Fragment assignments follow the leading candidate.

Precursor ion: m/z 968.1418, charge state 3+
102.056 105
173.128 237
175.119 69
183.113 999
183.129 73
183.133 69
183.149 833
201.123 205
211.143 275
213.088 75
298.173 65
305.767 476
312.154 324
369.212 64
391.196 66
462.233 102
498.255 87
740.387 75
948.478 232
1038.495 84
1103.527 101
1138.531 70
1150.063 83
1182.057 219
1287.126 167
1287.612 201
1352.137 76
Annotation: 102.056 imm E, 173.128 a2, 175.119 y1, 183.113 b2-18, 183.149 int. PI-28, 201.123 b2, 211.143 int. PI, 298.173 int. PIS, 312.154 b3-18, 369.212 int. PISA, 498.255 int. PISAE, 948.478 y8, 1038.495 y18^2, 1138.531 y20^2, 1150.063 y21-64^2, 1182.057 y21^2, 1287.126 y23^2
Leading candidate: VTEPISAESGEQVERVNEPSILEM[Oxidation]SR, 40% or none of these, 60%
Precursor neutral mass: 2901.404 Da

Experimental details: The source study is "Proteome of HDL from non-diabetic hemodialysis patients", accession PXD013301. In terms of species, the sample is from Homo sapiens. Proteins were subjected to digestion with trypsin. Instrument used: Q Exactive.